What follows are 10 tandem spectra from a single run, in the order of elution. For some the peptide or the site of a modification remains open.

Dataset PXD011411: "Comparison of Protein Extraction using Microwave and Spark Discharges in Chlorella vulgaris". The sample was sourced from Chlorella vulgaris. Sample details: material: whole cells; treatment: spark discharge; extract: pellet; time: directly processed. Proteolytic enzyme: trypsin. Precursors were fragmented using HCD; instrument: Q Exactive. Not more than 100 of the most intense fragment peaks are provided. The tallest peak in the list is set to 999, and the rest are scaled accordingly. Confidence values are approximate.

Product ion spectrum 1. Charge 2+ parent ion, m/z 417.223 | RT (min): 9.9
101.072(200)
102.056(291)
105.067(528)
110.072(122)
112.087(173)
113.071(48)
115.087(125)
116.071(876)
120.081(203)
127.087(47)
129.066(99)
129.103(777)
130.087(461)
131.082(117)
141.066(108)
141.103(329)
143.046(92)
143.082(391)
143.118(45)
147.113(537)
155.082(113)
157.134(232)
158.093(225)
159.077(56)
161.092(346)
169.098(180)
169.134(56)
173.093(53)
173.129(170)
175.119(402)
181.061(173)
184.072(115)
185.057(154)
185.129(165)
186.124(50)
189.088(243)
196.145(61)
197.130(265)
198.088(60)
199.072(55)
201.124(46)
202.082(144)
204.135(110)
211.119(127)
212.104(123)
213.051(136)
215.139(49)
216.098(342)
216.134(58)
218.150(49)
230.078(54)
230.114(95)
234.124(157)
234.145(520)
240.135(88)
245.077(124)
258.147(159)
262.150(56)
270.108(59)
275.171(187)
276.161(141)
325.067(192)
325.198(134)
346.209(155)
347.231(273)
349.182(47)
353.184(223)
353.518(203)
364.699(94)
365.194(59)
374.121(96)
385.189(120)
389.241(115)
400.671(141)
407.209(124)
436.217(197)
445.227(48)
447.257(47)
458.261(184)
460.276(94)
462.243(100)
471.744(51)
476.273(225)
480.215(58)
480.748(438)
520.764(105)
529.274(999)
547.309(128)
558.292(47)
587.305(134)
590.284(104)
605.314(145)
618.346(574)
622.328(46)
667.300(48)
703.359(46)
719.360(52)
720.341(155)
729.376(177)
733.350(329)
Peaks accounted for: {"147.113": "y1+", "389.241": "y3+", "460.276": "y4+", "547.309": "y5+", "618.346": "y6+", "216.098": "b2+", "558.292": "b6+", "129.103": "y1-H2O+", "130.087": "y1-NH3+", "258.147": "y2-H2O+", "729.376": "y7-NH3+", "364.699": "y7-H2O++", "365.194": "y7-NH3++", "198.088": "b2-H2O+", "199.072": "b2-NH3+", "270.108": "b3-NH3+", "101.072": "imm Q", "102.056": "imm E"}
What it could be: {"SQASALEK": "95%"}
Molecular formula: C34H60N10O14 | Explained intensity: 23% | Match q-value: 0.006 | Source protein: Malate dehydrogenase (D9Q98_009161, A0A9D4TPA7) | Residues: 112-119 | Precursor neutral mass: 832.431 Da

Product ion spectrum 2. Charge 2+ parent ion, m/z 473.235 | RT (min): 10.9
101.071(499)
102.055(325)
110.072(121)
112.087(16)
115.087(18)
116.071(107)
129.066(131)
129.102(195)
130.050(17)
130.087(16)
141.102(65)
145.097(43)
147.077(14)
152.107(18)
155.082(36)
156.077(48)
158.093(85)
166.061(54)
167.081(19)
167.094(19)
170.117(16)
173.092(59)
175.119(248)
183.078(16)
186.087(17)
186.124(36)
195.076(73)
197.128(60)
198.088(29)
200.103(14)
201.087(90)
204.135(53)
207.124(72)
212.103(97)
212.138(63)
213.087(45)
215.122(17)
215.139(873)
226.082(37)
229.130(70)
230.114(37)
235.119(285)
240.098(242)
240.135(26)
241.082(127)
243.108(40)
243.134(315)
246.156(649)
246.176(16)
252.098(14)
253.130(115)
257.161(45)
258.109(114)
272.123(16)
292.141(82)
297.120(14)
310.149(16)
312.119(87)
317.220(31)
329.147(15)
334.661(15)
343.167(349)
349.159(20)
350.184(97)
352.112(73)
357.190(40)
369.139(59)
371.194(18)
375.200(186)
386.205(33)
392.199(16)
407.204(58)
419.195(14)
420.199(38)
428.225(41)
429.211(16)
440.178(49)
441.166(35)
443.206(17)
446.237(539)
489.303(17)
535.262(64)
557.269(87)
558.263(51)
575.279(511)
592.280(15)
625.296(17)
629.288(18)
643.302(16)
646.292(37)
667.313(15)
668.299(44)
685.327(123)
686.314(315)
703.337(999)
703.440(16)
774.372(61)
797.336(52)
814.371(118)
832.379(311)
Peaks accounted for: {"175.119": "y1+", "246.156": "y2+", "375.200": "y3+", "446.237": "y4+", "575.279": "y5+", "703.337": "y6+", "832.379": "y7+", "243.134": "b2+", "371.194": "b3+", "158.093": "y1-NH3+", "229.130": "y2-NH3+", "357.190": "y3-H2O+", "428.225": "y4-H2O+", "429.211": "y4-NH3+", "557.269": "y5-H2O+", "685.327": "y6-H2O+", "686.314": "y6-NH3+", "343.167": "y6-H2O++", "814.371": "y7-H2O+", "215.139": "a2+", "173.092": "int EA-CO", "183.078": "int EA-H2O", "201.087": "int EA", "230.114": "int EQ-CO", "240.098": "int EQ-H2O", "258.109": "int EQ", "272.123": "int AEA", "329.147": "int QEA", "101.071": "imm Q", "102.055": "imm E", "112.087": "imm R-NH3"}
What it could be: {"LEQEAEAR": "99%"}
Molecular formula: C38H64N12O16 | Explained intensity: 68% | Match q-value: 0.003 | Source protein: Uncharacterized protein (D9Q98_004762, A0A9D4YXR7) | Residues: 358-365 | Precursor neutral mass: 944.455 Da

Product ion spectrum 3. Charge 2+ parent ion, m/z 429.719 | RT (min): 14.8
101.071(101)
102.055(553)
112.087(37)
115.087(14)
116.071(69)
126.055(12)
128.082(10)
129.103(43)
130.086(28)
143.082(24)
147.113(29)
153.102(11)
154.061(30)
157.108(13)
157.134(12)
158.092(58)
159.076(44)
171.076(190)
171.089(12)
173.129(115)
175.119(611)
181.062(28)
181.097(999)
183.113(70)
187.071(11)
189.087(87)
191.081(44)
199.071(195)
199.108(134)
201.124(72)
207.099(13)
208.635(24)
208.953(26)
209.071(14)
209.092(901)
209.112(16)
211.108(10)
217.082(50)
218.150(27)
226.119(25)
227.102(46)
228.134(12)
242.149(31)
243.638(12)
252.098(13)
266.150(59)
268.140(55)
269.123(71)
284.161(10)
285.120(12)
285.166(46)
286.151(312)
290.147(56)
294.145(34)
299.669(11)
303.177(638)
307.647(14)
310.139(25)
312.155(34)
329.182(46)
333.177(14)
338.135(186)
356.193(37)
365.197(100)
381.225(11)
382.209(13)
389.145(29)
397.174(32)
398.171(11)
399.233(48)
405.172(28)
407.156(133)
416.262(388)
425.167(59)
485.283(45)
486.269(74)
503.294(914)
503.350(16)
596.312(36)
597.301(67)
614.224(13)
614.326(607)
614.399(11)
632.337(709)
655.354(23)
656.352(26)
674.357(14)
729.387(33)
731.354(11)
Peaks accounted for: {"175.119": "y1+", "303.177": "y2+", "416.262": "y3+", "503.294": "y4+", "632.337": "y5+", "729.387": "y6+", "365.197": "y6++", "227.102": "b2+", "157.108": "y1-H2O+", "158.092": "y1-NH3+", "285.166": "y2-H2O+", "286.151": "y2-NH3+", "399.233": "y3-NH3+", "485.283": "y4-H2O+", "486.269": "y4-NH3+", "243.638": "y4-NH3++", "614.326": "y5-H2O+", "356.193": "y6-H2O++", "209.092": "b2-H2O+", "338.135": "b3-H2O+", "425.167": "b4-H2O+", "102.055": "a1+", "199.108": "a2+", "173.129": "int SL-CO", "183.113": "int SL-H2O", "189.087": "int ES-CO", "199.071": "int ES-H2O", "201.124": "int SL", "217.082": "int ES", "242.149": "int LQ", "329.182": "int SLQ", "101.071": "imm Q", "112.087": "imm R-NH3"}
What it could be: {"EPESLQR": "98%"}
Molecular formula: C35H59N11O14 | Explained intensity: 73% | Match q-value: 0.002 | Precursor neutral mass: 857.423 Da

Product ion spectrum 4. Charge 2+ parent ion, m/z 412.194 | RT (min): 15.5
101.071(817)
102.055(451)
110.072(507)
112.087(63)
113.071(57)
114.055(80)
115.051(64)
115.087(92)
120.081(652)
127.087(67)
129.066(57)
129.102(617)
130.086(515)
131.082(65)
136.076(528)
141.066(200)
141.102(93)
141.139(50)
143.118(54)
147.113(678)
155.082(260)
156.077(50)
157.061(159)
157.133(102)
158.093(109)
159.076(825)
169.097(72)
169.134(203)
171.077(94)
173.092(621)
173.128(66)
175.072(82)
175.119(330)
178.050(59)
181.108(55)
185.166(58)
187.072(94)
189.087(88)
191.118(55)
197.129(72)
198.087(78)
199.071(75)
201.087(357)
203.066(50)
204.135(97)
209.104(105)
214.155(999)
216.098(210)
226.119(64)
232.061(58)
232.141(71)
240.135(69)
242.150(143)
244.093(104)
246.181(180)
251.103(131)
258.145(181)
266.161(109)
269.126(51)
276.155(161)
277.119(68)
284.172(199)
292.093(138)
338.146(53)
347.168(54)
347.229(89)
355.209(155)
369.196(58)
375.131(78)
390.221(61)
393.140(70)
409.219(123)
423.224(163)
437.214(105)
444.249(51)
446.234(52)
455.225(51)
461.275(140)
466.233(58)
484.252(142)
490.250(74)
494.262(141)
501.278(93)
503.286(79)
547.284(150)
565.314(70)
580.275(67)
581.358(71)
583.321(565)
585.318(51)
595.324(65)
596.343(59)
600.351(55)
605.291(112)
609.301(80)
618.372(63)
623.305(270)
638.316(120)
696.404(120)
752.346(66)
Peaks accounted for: {"147.113": "y1+", "276.155": "y2+", "423.224": "y3+", "494.262": "y4+", "623.305": "y5+", "752.346": "y6+", "201.087": "b2+", "129.102": "y1-H2O+", "130.086": "y1-NH3+", "258.145": "y2-H2O+", "605.291": "y5-H2O+", "173.092": "a2+", "102.055": "imm E", "120.081": "imm F"}
What it could be: {"AEEAFEK": "98%"}
Molecular formula: C36H54N8O14 | Explained intensity: 30% | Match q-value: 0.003 | Source protein: Adenosylhomocysteinase (D9Q98_005036, A0A9D4TNH0) | Residues: 157-163 | Precursor neutral mass: 822.373 Da

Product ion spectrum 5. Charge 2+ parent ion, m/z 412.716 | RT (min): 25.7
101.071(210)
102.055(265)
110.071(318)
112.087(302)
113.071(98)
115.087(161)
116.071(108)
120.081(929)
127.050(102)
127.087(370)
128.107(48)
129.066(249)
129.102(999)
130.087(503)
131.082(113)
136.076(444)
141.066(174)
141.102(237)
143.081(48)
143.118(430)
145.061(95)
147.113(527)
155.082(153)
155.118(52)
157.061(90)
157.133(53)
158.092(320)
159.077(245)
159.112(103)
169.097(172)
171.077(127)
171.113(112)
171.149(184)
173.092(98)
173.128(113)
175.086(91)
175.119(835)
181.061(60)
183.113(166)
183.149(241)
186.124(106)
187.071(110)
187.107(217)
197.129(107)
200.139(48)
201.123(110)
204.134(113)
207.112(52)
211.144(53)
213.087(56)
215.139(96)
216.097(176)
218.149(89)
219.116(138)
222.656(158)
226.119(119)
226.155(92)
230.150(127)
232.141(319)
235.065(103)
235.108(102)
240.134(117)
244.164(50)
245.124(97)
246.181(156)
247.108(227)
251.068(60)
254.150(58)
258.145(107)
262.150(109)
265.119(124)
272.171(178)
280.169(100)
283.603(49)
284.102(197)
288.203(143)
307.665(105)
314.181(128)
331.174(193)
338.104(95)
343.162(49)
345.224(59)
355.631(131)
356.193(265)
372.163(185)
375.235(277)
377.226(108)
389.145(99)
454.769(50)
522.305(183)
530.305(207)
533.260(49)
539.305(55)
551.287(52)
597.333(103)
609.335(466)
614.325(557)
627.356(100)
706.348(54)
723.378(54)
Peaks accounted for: {"175.119": "y1+", "262.150": "y2+", "375.235": "y3+", "522.305": "y4+", "609.335": "y5+", "723.378": "y6+", "216.097": "b2+", "158.092": "y1-NH3+", "245.124": "y2-NH3+", "706.348": "y6-NH3+", "112.087": "imm R-NH3", "120.081": "imm F"}
What it could be: {"TNSFISR": "95%"}
Molecular formula: C35H57N11O12 | Explained intensity: 21% | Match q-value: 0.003 | Source protein: Isopropylmalate dehydrogenase-like domain-containing protein (D9Q98_002872, A0A9D4Z057) | Residues: 83-89 | Precursor neutral mass: 823.417 Da

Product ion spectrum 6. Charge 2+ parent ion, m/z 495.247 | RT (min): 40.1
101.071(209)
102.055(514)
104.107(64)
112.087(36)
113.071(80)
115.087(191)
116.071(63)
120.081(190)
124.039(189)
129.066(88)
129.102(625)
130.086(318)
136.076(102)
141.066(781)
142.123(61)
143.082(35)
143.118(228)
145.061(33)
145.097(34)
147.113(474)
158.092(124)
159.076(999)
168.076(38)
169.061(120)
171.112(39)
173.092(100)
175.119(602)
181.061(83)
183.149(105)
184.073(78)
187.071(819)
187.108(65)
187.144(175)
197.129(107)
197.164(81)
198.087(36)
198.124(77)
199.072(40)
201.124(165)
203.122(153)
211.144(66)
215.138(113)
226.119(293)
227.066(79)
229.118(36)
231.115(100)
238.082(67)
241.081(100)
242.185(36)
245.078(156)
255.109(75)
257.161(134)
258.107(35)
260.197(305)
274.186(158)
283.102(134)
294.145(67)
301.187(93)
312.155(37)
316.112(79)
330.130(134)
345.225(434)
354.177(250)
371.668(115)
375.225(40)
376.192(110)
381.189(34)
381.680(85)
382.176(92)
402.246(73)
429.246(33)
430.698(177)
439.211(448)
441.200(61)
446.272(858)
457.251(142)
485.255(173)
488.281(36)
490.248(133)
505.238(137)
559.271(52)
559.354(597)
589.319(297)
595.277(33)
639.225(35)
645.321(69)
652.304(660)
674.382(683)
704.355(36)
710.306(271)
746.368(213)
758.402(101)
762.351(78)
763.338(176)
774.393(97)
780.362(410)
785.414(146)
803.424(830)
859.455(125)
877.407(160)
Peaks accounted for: {"175.119": "y1+", "274.186": "y2+", "345.225": "y3+", "446.272": "y4+", "559.354": "y5+", "674.382": "y6+", "803.424": "y7+", "187.071": "b2+", "316.112": "b3+", "158.092": "y1-NH3+", "257.161": "y2-NH3+", "429.246": "y4-NH3+", "785.414": "y7-H2O+", "169.061": "b2-H2O+", "159.076": "a2+", "102.055": "imm E", "112.087": "imm R-NH3"}
What it could be: {"GEEDLTAVR": "99%"}
Molecular formula: C40H68N12O17 | Explained intensity: 37% | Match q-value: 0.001 | Source protein: Cupin type-1 domain-containing protein (D9Q98_003829, A0A9D4TQW4) | Residues: 116-124 | Precursor neutral mass: 988.479 Da
Probable co-eluting peptide: QGGGVVDDIK, charge 2, m/z 494.26; its peaks: y1+ 147.113, y2+ 260.197, y3+ 375.225, y4+ 490.248, y5+ 589.319, y9+ 859.455

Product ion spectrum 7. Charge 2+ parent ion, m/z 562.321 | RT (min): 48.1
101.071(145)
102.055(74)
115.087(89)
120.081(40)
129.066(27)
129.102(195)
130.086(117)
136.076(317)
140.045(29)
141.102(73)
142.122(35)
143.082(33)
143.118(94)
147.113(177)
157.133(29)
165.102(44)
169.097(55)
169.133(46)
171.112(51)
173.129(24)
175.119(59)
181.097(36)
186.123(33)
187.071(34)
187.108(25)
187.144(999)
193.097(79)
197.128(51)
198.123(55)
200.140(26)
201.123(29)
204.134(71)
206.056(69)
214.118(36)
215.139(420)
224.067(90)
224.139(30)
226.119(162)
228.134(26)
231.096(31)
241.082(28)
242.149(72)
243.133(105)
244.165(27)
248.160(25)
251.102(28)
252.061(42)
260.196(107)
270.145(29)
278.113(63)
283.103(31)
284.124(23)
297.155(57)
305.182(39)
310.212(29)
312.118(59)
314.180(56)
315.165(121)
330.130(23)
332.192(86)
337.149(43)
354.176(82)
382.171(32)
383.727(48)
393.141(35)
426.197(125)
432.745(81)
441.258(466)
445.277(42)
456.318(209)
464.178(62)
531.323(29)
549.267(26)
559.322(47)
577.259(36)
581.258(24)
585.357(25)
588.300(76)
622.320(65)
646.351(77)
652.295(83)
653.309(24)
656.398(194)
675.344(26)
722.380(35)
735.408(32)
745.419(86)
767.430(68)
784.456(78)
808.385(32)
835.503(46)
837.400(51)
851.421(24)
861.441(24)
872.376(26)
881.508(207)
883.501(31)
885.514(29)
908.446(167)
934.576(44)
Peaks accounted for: {"147.113": "y1+", "260.196": "y2+", "456.318": "y4+", "585.357": "y5+", "656.398": "y6+", "784.456": "y7+", "881.508": "y8+", "441.258": "y8++", "243.133": "b2+", "129.102": "y1-H2O+", "130.086": "y1-NH3+", "767.430": "y7-NH3+", "383.727": "y7-H2O++", "432.745": "y8-NH3++", "215.139": "a2+", "297.155": "int PQA", "310.212": "int PVL", "426.197": "int EPQA", "622.320": "int PQAEPV", "101.071": "imm Q", "102.055": "imm E"}
What it could be: {"IEPQAEPVLK": "98%"}
Molecular formula: C51H86N12O16 | Explained intensity: 37% | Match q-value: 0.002 | Source protein: Uncharacterized protein (D9Q98_002613, A0A9D4TTV1) | Residues: 5-14 | Precursor neutral mass: 1122.627 Da

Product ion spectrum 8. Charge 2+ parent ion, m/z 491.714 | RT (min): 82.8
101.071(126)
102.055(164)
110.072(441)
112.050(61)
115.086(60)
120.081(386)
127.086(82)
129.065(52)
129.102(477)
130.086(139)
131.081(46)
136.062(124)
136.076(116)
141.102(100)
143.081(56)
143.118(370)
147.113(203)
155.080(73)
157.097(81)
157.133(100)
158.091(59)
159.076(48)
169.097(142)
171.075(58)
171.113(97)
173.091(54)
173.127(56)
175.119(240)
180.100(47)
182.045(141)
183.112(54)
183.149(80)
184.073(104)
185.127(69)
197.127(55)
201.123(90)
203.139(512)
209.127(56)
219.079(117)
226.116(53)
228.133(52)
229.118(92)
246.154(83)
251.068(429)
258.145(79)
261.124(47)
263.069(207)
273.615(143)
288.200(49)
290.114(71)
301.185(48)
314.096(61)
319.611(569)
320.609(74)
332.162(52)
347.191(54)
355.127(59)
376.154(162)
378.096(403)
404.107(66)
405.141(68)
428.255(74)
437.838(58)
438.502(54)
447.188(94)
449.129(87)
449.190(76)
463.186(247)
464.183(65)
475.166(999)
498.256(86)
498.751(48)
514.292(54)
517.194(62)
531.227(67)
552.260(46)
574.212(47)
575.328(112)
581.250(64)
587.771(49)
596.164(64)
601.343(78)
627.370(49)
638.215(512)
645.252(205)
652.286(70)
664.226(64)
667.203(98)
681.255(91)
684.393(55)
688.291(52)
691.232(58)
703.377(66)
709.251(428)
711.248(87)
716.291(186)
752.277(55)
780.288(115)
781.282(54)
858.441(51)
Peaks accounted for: {"203.139": "y2+", "263.069": "b2+", "378.096": "b3+", "638.215": "b5+", "709.251": "b6+", "780.288": "b7+", "185.127": "y2-H2O+", "314.096": "b3-CH4SO+", "645.252": "b6-CH4SO+", "716.291": "b7-CH4SO+", "681.255": "a6+"}
What it could be: {"DM[+15.9949]DIM[+15.9949]AALA": "60%"}
Precursor neutral mass: 981.413 Da

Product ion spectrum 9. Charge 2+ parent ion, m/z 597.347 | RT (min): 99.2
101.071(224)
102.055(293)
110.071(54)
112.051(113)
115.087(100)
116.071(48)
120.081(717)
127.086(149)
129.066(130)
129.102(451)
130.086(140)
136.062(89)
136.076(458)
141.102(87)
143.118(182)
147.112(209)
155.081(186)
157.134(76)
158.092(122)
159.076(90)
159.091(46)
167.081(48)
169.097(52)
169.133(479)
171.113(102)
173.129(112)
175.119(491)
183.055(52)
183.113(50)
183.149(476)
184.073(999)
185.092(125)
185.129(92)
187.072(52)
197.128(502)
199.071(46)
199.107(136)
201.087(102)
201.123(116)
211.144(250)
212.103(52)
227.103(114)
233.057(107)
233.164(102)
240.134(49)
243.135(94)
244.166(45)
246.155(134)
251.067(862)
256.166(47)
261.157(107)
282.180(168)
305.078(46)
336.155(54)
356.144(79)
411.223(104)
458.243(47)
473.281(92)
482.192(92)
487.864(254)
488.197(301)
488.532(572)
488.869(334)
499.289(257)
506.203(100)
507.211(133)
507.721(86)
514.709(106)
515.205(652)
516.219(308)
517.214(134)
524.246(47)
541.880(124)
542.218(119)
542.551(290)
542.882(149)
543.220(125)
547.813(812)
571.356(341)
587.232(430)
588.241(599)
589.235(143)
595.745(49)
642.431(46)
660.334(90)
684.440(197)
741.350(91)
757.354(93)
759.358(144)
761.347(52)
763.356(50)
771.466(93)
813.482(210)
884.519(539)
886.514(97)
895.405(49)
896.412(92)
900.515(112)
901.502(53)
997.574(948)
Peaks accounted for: {"175.119": "y1+", "642.431": "y6+", "771.466": "y7+", "900.515": "y8+", "997.574": "y9+", "499.289": "y9++", "547.813": "y10++", "197.128": "b2+", "158.092": "y1-NH3+", "169.133": "a2+", "102.055": "imm E"}
What it could be: {"VPPEEVLAALR": "85%"}
Molecular formula: C54H92N14O16 | Explained intensity: 21% | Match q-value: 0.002 | Source protein: Plastid lipid-associated protein/fibrillin conserved domain-containing protein (D9Q98_008515, A0A9D4YU59) | Residues: 27-37 | Precursor neutral mass: 1192.679 Da

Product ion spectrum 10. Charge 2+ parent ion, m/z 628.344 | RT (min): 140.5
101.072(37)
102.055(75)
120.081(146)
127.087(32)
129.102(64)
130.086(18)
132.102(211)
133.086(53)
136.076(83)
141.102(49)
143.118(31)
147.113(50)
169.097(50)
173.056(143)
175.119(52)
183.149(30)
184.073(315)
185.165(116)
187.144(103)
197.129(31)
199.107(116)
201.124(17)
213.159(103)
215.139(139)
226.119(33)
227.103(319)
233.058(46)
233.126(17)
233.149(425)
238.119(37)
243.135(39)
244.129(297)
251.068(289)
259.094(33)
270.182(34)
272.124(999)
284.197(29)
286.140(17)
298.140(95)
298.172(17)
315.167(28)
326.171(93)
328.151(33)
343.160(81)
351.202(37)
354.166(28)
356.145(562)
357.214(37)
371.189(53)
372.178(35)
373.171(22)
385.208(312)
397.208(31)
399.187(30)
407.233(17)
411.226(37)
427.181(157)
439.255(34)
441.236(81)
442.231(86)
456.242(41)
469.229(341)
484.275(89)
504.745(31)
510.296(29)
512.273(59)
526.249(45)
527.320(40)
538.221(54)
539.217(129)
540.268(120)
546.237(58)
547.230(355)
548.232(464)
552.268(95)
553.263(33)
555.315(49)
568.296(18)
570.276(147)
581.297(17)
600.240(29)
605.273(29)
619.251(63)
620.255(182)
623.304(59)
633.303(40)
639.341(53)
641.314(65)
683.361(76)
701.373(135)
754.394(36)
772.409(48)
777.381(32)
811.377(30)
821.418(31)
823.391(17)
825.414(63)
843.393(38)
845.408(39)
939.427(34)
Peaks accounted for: {"132.102": "y1+", "233.149": "y2+", "701.373": "y6+", "772.409": "y7+", "173.056": "b2+", "272.124": "b3+", "385.208": "b4+", "484.275": "b5+", "555.315": "b6+", "215.139": "y2-H2O+", "683.361": "y6-H2O+", "754.394": "y7-H2O+", "244.129": "a3+", "357.214": "a4+", "527.320": "a6+", "270.182": "int GVI", "284.197": "int IVA", "298.140": "int APE", "354.166": "int EEL-H2O", "356.145": "int PEE", "372.178": "int EEL", "397.208": "int VAPE", "427.181": "int APEE", "469.229": "int PEEL", "570.276": "int PEELT", "102.055": "imm E"}
What it could be: {"DGVIVAPEELTL": "90%"}
Molecular formula: C56H94N12O20 | Explained intensity: 46% | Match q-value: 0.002 | Source protein: 4-hydroxy-4-methyl-2-oxoglutarate aldolase (D9Q98_005788, A0A9D4TMR5) | Residues: 202-213 | Precursor neutral mass: 1254.673 Da